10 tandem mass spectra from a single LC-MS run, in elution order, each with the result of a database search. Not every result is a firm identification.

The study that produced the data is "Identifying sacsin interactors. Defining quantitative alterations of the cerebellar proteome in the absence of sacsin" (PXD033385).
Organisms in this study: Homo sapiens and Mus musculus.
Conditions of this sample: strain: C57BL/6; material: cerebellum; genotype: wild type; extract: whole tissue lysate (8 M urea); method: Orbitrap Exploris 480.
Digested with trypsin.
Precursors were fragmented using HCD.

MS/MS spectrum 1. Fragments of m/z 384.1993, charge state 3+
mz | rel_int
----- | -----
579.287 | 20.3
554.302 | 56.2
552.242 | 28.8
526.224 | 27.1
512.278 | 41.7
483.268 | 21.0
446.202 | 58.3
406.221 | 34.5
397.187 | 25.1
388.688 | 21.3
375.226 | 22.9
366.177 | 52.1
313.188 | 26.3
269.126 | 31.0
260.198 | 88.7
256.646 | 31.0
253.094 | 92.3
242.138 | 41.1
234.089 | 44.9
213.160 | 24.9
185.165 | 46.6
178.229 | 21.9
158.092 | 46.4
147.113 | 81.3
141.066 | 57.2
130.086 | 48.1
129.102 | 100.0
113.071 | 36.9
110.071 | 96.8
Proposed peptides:
#1 GT(-18.01)QAGEIHDLK (confidence 80%)
Observed mass: 1149.576 Da
Ions assigned: Imm-H (110.071), a2 (113.071), y1-H2O (129.102), y1-NH3 (130.086), b2 (141.066), y1 (147.113), int. HD (253.094), y4(2+) (256.646), y2 (260.198), b3 (269.126), y5(2+) (313.188), int. IHD (366.177), y3 (375.226), b8(2+) (388.688), b5 (397.187), y7(2+) (406.221), b9(2+) (446.202), y4 (512.278), b6 (526.224)

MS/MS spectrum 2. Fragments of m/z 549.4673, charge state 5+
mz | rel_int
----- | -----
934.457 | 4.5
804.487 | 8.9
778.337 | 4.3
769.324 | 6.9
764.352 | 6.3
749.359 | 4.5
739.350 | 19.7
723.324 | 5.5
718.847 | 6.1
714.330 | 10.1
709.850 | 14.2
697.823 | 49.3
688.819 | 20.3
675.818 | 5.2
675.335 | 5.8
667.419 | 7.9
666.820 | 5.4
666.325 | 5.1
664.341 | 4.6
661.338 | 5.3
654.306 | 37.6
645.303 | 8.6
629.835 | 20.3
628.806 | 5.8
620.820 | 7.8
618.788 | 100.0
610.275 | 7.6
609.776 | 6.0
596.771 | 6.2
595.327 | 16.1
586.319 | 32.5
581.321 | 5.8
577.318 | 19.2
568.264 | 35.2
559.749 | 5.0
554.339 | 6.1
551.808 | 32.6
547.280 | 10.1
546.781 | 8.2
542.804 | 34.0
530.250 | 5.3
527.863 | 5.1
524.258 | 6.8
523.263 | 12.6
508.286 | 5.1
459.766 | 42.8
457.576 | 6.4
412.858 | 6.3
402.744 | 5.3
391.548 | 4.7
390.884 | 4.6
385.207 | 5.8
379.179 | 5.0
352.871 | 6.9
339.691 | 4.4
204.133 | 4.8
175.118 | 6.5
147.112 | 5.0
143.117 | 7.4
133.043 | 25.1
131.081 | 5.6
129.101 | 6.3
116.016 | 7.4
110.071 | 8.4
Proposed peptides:
#1 RVLGQLHGGPSSC(+57.02)SATGT(-18.01)NRSDQYGR (confidence 45%)
#2 RVLGQLHGGPSSC(+57.02)SATGTNRS(-18.01)DQYGR (confidence 25%)
#3 RVLGQLHGGPSSC(+57.02)SATGTNRSD(-18.01)QYGR (confidence 20%)
Organism: Achromobacter lyticus
Observed mass: 2742.300 Da
Ions assigned (top candidate): Imm-H (110.071), Imm-C(cam) (133.043), y1 (175.118), y10(3+) (379.179), b7(2+) (402.744), y11(3+) (412.858), b9(2+) (459.766), b10(2+) (508.286), y4 (523.263), b11-H2O(2+) (542.804), b11(2+) (551.808), b5 (554.339), y10-NH3(2+) (559.749), y10(2+) (568.264), b12-H2O(2+) (586.319), b12(2+) (595.327), y11-H2O(2+) (609.776), y11-NH3(2+) (610.275), y11(2+) (618.788), y12-H2O(2+) (645.303), y12(2+) (654.306), b13-NH3(2+) (666.820), b6 (667.419), b13(2+) (675.335), y13-H2O(2+) (688.819), y13(2+) (697.823), b14-H2O(2+) (709.850), b14(2+) (718.847), y14-NH3(2+) (769.324), b7 (804.487)

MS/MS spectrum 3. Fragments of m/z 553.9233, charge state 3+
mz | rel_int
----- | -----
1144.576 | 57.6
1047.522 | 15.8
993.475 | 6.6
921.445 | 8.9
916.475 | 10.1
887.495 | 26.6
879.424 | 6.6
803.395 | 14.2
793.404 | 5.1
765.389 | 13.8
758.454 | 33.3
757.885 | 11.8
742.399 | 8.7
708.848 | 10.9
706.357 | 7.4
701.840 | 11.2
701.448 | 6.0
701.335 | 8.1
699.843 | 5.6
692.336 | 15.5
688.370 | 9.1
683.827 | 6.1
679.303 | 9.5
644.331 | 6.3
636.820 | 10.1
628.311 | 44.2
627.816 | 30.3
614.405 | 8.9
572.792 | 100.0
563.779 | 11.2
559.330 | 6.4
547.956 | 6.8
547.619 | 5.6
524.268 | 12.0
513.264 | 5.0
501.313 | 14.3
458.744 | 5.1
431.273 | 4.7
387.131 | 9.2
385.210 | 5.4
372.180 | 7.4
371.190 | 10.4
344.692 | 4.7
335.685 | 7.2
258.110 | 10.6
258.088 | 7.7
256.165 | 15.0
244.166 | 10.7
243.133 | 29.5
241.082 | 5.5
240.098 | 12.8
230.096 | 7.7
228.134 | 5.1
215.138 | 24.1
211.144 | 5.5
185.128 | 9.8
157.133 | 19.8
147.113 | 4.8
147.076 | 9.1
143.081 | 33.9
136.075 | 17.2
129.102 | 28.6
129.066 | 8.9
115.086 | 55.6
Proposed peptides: no reliable match
Observed mass: 1658.748 Da

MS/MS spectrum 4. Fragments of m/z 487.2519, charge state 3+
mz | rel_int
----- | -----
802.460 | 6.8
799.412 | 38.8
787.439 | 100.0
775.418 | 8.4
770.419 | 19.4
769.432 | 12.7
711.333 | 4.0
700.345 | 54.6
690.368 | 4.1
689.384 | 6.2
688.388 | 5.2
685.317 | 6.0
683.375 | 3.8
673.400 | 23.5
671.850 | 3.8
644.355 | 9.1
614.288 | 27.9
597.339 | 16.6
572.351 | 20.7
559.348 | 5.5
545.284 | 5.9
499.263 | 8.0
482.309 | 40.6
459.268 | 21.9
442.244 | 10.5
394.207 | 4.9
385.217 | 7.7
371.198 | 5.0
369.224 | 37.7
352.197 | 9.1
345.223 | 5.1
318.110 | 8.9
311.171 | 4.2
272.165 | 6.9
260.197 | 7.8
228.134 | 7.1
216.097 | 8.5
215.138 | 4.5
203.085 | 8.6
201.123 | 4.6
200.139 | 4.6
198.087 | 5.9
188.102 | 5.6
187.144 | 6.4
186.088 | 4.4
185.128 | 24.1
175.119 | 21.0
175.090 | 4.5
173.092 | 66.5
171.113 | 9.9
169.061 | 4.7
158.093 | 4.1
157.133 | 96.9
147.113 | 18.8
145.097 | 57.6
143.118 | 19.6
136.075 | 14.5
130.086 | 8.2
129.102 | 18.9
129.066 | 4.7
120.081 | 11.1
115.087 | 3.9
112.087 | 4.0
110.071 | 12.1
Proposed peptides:
#1 RDVAGDASES(+27.99)ALLK (confidence 40%)
Observed mass: 1458.734 Da
Ions assigned: Imm-R-NH3 (112.087), y1-H2O (129.102), y1-NH3 (130.086), y1 (147.113), y3(2+) (187.144), y2 (260.197), b3 (371.198), b4 (442.244), b5 (499.263), y5 (559.348), b6 (614.288), b7 (685.317), y6 (688.388), y7 (775.418)

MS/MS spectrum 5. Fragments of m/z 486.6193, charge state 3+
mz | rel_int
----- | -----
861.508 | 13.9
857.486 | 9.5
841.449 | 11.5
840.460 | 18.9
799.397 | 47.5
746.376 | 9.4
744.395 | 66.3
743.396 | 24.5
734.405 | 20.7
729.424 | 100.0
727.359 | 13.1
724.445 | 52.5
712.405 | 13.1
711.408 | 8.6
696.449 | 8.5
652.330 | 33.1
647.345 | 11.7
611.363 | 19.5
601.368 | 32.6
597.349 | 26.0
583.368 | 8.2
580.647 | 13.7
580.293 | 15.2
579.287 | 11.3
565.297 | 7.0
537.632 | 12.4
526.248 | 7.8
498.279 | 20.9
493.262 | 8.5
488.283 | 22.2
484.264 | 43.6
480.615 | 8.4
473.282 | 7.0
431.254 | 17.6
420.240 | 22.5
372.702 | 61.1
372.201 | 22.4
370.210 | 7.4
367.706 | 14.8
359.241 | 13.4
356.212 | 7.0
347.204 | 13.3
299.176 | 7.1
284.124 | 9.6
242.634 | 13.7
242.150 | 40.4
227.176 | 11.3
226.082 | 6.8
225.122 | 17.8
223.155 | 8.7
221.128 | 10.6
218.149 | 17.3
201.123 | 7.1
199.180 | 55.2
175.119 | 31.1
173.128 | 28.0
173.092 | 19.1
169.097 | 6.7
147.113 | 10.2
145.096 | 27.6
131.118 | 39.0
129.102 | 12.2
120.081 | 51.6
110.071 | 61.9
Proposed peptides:
#1 (+43.01)-GRLQILHIHTAR (confidence 30%)
Observed mass: 1456.836 Da
Ions assigned: Imm-H (110.071), y1 (175.119), y4(2+) (242.634), y5(2+) (299.176), y3 (347.204), y6(2+) (367.706), b7(2+) (431.254), precursor-H2O(3+) (480.615), y4 (484.264), b4 (498.279), a5 (583.368), y5 (597.349), y10(2+) (601.368), b5 (611.363), a6 (696.449), b6 (724.445), precursor(2+) (729.424), y6 (734.405), b7 (861.508)

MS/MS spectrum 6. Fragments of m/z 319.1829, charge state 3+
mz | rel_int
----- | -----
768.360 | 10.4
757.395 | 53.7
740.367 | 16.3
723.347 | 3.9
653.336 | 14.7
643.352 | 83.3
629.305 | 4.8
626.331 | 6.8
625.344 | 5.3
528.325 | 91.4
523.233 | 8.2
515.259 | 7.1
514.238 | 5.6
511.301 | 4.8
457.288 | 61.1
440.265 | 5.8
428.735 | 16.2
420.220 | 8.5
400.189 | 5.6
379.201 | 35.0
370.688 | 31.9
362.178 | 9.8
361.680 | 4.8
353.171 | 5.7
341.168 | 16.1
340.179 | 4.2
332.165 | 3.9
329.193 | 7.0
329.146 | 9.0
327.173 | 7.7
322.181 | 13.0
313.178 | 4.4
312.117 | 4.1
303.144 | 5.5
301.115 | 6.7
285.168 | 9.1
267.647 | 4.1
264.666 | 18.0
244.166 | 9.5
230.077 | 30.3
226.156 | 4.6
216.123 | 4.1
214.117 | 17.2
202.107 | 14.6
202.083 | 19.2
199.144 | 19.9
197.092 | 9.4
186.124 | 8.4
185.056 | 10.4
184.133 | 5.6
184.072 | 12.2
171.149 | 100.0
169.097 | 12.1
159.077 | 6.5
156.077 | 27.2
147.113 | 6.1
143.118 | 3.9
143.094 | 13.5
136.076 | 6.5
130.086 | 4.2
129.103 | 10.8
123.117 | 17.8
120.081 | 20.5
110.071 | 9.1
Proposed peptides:
#1 VVNDAGRPK (confidence 99%)
Molecular formula: C40H70N14O13
Mass error: +2.3 ppm
Backbone bonds with an ion: 7 of 8
Observed mass: 954.527 Da
Order taken from the database: G6-R7
Ions assigned: y1-H2O (129.103), y1-NH3 (130.086), y1 (147.113), a2 (171.149), int. VN-CO (186.124), b2 (199.144), int. ND-CO (202.083), int. VN (214.117), y2-H2O (226.156), int. ND (230.077), y2 (244.166), y5(2+) (264.666), int. AGR (285.168), int. NDA (301.115), precursor-H2O(3+) (313.178), y6(2+) (322.181), int. VND (329.146), y7-NH3(2+) (370.688), y7(2+) (379.201), y8-NH3(2+) (420.220), y8(2+) (428.735), y4-NH3 (440.265), y4 (457.288), y5-NH3 (511.301), y5 (528.325), y6-H2O (625.344), y6-NH3 (626.331), y6 (643.352), y7-NH3 (740.367), y7 (757.395)

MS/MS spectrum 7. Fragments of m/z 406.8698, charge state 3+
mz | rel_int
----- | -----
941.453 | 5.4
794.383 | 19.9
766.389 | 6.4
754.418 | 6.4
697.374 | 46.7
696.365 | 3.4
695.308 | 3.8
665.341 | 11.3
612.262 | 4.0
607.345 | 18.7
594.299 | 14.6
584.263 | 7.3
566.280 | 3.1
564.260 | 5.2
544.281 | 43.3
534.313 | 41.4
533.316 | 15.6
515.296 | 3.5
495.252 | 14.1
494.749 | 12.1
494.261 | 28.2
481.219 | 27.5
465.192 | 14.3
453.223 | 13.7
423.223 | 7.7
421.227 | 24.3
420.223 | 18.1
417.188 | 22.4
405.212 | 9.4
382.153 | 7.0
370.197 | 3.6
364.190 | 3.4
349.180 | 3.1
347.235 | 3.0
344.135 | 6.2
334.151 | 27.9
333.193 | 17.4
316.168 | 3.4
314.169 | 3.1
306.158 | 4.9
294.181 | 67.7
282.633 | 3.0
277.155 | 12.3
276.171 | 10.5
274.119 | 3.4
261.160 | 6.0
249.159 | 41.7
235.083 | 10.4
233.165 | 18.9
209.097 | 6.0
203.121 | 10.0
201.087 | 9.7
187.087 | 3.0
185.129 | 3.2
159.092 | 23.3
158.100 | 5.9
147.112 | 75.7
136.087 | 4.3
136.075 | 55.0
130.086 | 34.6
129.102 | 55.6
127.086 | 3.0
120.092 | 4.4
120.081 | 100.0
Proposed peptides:
#1 MVN(-17.03)HFIAEFK (confidence 75%)
Observed mass: 1217.588 Da
Ions assigned: Imm-F (120.081), y1-H2O (129.102), y1-NH3 (130.086), y1 (147.112), int. IA (185.129), int. AE (201.087), a2 (203.121), int. FI-CO (233.165), int. N(-17.03)H (235.083), int. FI (261.160), y2-H2O (276.171), y2-NH3 (277.155), y2 (294.181), int. IAE (314.169), int. VN(-17.03)H (334.151), int. N(-17.03)HF (382.153), y3-H2O (405.212), y3 (423.223), b4 (465.192), int. VN(-17.03)HF (481.219), y4 (494.261), y8(2+) (494.749), y8(2+)+i (495.252), y9(2+) (544.281), a5 (584.263), y5 (607.345), b5 (612.262), y6 (754.418)

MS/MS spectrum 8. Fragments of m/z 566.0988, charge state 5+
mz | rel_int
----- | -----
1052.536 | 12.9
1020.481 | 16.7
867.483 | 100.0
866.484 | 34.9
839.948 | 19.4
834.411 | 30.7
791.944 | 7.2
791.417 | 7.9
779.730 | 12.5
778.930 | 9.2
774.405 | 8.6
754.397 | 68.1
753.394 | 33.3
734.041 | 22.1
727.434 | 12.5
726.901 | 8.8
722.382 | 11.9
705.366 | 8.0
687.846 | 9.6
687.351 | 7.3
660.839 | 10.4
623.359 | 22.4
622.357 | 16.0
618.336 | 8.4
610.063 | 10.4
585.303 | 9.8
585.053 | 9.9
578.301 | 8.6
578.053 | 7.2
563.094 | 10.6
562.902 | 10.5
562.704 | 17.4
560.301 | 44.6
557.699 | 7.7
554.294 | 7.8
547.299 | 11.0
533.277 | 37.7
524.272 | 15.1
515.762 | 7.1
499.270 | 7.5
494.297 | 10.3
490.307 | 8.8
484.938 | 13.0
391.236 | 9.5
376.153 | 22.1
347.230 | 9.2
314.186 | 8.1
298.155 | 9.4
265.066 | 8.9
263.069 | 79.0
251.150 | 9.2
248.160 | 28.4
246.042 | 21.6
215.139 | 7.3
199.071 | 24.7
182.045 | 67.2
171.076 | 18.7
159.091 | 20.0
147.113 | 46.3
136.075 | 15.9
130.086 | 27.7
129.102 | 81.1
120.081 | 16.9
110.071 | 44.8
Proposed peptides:
#1 (+43.01)-YRALASEWKPEIRLPSGSDHVMLK (confidence 55%)
Observed mass: 2825.458 Da
Ions assigned: Imm-H (110.071), y1-H2O (129.102), y1-NH3 (130.086), Imm-Y (136.075), y1 (147.113), Imm-W (159.091), y5(2+) (314.186), y3 (391.236), y13(3+) (484.938), y4 (490.307), b4 (547.299), y15(3+) (560.301), b5 (618.336), b6-H2O (687.351), b11(2+) (687.846), b6 (705.366), y13(2+) (726.901), b19(3+) (734.041), b20(3+) (779.730), y14(2+) (791.417), b7 (834.411), y15(2+) (839.948), b8 (1020.481)

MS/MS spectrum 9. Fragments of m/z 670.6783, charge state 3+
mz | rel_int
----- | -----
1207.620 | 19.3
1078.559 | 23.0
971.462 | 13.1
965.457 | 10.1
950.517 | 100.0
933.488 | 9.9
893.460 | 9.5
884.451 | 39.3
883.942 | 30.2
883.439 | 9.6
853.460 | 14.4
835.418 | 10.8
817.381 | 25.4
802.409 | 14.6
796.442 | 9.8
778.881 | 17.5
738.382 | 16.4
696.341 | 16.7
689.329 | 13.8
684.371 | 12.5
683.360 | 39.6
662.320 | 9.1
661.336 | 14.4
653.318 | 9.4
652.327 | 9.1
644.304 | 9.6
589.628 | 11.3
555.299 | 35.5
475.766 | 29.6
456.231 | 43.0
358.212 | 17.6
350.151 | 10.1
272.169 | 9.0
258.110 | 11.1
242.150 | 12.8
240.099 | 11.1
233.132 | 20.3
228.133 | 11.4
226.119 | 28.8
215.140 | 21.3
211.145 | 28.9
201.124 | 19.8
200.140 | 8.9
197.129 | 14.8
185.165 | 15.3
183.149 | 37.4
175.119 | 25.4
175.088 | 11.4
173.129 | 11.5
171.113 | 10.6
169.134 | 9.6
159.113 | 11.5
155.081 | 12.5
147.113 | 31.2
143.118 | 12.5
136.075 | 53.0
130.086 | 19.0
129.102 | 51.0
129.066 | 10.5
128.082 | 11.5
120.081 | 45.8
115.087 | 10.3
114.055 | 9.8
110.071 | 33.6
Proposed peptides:
#1 GSVPLFW(+15.99)EQPGLQVGSHR (confidence 75%)
Observed mass: 2009.013 Da
Ions assigned: Imm-H (110.071), Imm-F (120.081), int. GL-CO (143.118), int. PG (155.081), int. VP-CO (169.134), int. GL (171.113), y1 (175.119), int. PL-CO (183.149), int. VP (197.129), int. QV-CO (200.140), int. PL (211.145), b3-H2O (226.119), int. QV (228.133), int. EQ-H2O (240.099), int. LQ (242.150), int. EQ (258.110), int. FW(+15.99) (350.151), int. PLF (358.212), y4 (456.231), y9(2+) (475.766), y5 (555.299), y6 (683.360), int. PLFW(+15.99)E (689.329), y12-H2O(2+) (696.341), y13(2+) (778.881), y7 (796.442), y14(2+) (835.418), y8 (853.460), y15(2+) (883.942), y15(2+)+i (884.451), y16(2+) (933.488), y9 (950.517), y10 (1078.559), y11 (1207.620)

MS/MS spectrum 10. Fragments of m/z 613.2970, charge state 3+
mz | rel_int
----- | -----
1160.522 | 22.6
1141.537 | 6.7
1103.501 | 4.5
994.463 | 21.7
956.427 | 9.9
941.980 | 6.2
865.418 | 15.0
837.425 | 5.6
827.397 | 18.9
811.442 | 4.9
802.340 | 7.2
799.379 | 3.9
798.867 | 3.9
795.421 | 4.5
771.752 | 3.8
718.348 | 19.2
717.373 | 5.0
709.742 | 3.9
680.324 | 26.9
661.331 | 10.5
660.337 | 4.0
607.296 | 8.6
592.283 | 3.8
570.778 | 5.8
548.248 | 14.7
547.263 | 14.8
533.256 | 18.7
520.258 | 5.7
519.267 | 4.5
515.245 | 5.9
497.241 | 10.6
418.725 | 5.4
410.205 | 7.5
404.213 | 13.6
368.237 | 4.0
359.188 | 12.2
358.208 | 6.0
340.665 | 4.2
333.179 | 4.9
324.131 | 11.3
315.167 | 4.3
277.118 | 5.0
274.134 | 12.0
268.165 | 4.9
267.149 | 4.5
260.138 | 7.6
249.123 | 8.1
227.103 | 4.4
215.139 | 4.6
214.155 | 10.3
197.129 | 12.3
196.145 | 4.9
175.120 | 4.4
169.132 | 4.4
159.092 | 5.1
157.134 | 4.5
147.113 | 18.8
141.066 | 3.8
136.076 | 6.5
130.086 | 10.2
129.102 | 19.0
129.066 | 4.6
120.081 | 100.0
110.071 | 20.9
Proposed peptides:
#1 QLADHLGFEFFEAS(+27.99)AK (confidence 90%)
Molecular formula: C85H120N20O26
Mass error: +0.5 ppm
Backbone bonds with an ion: 10 of 15
Observed mass: 1836.869 Da
Order taken from the database: Q1-L2, A3-L6, S14-A15
Ions assigned: Imm-H (110.071), Imm-F (120.081), y1-H2O (129.102), y1-NH3 (130.086), y1 (147.113), a2 (214.155), int. FE-CO (249.123), b5-H2O(2+) (274.134), int. FE (277.118), y3-H2O (315.167), int. ADH (324.131), y3 (333.179), y6(2+) (340.665), b7-H2O(2+) (359.188), y4 (404.213), b4-H2O (410.205), b9-H2O(2+) (497.241), y5-H2O (515.245), y5 (533.256), b5-H2O (547.263), b5-NH3 (548.248), b10-H2O(2+) (570.778), precursor-H2O(3+) (607.296), b6-NH3 (661.331), y6 (680.324), b7-H2O (717.373), b7-NH3 (718.348), y14(2+) (798.867), y7 (827.397), b8-NH3 (865.418), y8 (956.427), b9-NH3 (994.463), y9 (1103.501), b10-NH3 (1141.537), y10 (1160.522)